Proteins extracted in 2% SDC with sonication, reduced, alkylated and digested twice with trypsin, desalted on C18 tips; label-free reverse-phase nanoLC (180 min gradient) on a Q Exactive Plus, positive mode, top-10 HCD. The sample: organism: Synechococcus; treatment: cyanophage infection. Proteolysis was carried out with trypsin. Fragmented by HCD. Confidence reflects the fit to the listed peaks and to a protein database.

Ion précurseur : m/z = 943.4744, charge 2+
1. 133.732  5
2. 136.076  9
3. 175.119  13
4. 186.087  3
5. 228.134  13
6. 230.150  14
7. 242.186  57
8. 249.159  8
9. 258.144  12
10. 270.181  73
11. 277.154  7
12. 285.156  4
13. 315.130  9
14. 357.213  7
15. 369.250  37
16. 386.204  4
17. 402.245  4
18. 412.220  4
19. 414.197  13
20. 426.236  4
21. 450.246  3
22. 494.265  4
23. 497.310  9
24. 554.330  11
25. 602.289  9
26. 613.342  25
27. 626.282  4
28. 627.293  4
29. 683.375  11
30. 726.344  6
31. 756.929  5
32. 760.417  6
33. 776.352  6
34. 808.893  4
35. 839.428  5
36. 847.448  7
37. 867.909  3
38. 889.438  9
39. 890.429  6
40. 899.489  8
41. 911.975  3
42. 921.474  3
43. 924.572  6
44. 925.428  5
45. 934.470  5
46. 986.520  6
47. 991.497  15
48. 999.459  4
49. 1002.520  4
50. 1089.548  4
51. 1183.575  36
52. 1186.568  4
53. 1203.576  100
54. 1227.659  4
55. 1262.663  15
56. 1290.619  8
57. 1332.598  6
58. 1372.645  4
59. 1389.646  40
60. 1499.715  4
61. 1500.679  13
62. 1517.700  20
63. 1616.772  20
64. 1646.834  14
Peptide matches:
1. (cam)-VLVQGEPDGSSFPNGGIR - moderate
Measured neutral mass: 1884.934 Da
What each peak is:
  175.12 y1
  186.09 QG internal
  228.13 VQ internal
  242.19 a2
  270.18 b2
  285.16 VQG internal
  315.13 QGE internal
  369.25 b3
  402.25 y4
  414.20 VQGE internal
  497.31 b4
  554.33 b5
  602.29 y12^2+
  613.34 y6
  683.38 b6
  760.42 y7
  808.89 y16^2+
  847.45 y8
  934.47 y9
  991.50 y10
  1186.57 y12-NH3
  1203.58 y12
  1389.65 y14
  1500.68 y15-NH3
  1517.70 y15
  1616.77 y16